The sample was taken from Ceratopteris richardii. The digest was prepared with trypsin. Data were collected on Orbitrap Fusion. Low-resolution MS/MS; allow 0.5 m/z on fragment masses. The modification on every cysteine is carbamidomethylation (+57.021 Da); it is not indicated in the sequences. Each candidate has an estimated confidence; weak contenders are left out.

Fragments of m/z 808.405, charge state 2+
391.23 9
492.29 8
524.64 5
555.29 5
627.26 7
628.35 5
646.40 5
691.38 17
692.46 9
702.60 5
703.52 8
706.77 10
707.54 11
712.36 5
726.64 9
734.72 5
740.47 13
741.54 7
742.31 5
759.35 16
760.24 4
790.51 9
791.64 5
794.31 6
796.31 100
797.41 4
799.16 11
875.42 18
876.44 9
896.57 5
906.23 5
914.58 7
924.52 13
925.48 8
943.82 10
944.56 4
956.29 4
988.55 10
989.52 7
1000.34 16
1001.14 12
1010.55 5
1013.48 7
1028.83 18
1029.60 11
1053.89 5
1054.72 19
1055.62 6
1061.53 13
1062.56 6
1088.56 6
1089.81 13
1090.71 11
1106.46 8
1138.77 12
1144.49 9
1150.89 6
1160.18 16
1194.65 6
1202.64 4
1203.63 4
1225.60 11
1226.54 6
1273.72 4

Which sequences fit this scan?
1) NDILVFTSSFTPM(ox)K: 99%

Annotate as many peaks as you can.
y7-NH3	796.31
y9	1061.53
b11	1225.60
y3	391.23
y4	492.29
b10-H2O	1106.46
y8	914.58
y9 13C	1062.56
b11 13C	1226.54
b5	555.29
y8-H2O	896.57
y11	1273.72
y7-NH3 13C	797.41

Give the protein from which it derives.
Glutathione reductase (KP509_39G000500, A0A8T2PXQ2), residues 392 to 405; the same sequence is also encoded elsewhere (other genes: 1).

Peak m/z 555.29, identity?
The ion b5 accounts for m/z 555.29: the first 5 residues (NDILV), charge 1+.

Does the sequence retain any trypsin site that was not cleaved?
Missed cleavages: none.